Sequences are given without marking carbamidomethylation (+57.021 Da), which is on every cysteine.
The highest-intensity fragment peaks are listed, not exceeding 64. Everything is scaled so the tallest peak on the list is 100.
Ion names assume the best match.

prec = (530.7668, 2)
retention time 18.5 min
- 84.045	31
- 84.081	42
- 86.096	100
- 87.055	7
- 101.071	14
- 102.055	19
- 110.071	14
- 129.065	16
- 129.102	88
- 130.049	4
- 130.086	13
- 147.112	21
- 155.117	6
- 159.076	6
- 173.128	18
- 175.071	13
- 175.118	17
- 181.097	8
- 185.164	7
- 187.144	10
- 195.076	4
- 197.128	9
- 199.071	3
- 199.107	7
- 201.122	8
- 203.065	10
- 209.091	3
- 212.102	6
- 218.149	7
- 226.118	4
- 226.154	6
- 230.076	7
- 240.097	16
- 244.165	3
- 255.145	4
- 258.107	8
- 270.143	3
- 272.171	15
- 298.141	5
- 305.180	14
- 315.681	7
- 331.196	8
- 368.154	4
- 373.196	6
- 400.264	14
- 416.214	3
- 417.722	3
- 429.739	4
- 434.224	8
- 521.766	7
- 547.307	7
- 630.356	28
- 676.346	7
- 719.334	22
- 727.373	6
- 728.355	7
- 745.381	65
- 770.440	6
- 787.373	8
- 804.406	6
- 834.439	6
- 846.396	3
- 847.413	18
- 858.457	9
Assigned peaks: 86.096 -> immonium L/I, 745.381 -> y_6+, 84.081 -> immonium K-NH3, 84.045 -> immonium E-H2O, 630.356 -> y_5+, 102.055 -> immonium E, 175.118 -> y_1+, 272.171 -> y_2+, 400.264 -> y_3+, 175.071 -> a_2+, 203.065 -> b_2+, 858.457 -> y_7+, 315.681 -> y_5++, 521.766 -> prec-H2O++, 728.355 -> y_6-NH3+, 373.196 -> y_6++, 727.373 -> y_6-H2O+, 298.141 -> b_3-H2O+, 429.739 -> y_7++, 255.145 -> y_2-NH3+
Likeliest peptide: DSIDTEKPR (0.99)
PTMs: none | Formula: C43H73N13O18 | Calculated monoisotopic mass: 1059.5197 Da | Precursor error: -0.6 ppm | Matched intensity: 48% | Bond coverage: 6 of 8 | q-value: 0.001 | Observed mass: 1059.519 Da | Order not fixed by the main ion series: D1-S2, T5-E6

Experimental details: Taxon: Mytilus edulis. The sample: material: digestive gland mitochondria; extract: phosphoprotein enrichment; treatment: normoxic control. Protease for the digest: trypsin. Acquisition was done on Q Exactive.